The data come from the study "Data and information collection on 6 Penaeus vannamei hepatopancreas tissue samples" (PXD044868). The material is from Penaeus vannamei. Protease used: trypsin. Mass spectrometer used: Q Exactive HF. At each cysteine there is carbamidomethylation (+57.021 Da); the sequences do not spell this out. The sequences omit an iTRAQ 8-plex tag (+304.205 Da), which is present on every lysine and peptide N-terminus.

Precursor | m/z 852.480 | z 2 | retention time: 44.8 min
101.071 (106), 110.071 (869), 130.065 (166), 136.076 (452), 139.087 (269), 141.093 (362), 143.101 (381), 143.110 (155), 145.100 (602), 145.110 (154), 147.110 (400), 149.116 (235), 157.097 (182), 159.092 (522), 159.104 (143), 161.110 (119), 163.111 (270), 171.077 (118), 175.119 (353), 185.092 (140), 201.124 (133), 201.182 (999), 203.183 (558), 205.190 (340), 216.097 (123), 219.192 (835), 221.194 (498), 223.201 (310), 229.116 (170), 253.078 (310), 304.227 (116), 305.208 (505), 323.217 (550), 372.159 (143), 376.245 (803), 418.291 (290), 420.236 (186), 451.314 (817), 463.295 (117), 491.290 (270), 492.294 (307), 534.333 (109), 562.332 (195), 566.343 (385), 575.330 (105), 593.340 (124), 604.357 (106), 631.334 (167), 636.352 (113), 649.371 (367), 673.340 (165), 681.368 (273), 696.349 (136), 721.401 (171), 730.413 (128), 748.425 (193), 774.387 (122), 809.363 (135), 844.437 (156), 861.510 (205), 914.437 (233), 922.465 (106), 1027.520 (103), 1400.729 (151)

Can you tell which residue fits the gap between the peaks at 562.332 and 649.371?
The step is 87.039; serine (S) has residue mass 87.032 and matches it.

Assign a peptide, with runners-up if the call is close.
AWSVLYNDK
Estimated probability: 0.99

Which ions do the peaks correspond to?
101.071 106 unassigned
110.071 869 unassigned
130.065 166 unassigned
136.076 452 Y immonium
139.087 269 unassigned
141.093 362 unassigned
143.101 381 unassigned
143.110 155 unassigned
145.100 602 unassigned
145.110 154 unassigned
147.110 400 unassigned
149.116 235 unassigned
157.097 182 unassigned
159.092 522 W immonium
159.104 143 unassigned
161.110 119 unassigned
163.111 270 unassigned
171.077 118 unassigned
175.119 353 unassigned
185.092 140 unassigned
201.124 133 unassigned
201.182 999 unassigned
203.183 558 unassigned
205.190 340 unassigned
216.097 123 unassigned
219.192 835 unassigned
221.194 498 unassigned
223.201 310 unassigned
229.116 170 unassigned
253.078 310 unassigned
304.227 116 unassigned
305.208 505 unassigned
323.217 550 unassigned
372.159 143 unassigned
376.245 803 b1
418.291 290 unassigned
420.236 186 unassigned
451.314 817 y1
463.295 117 unassigned
491.290 270 unassigned
492.294 307 unassigned
534.333 109 a2
562.332 195 b2
566.343 385 y2
575.330 105 unassigned
593.340 124 unassigned
604.357 106 unassigned
631.334 167 unassigned
636.352 113 unassigned
649.371 367 b3
673.340 165 unassigned
681.368 273 unassigned
696.349 136 unassigned
721.401 171 unassigned
730.413 128 b4-18
748.425 193 b4
774.387 122 unassigned
809.363 135 unassigned
844.437 156 unassigned
861.510 205 b5
914.437 233 unassigned
922.465 106 unassigned
1027.520 103 unassigned
1400.729 151 unassigned

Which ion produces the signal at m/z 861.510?
m/z 861.510, ion b5, the first 5 residues (AWSVL), charge 1+.

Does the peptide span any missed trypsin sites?
None.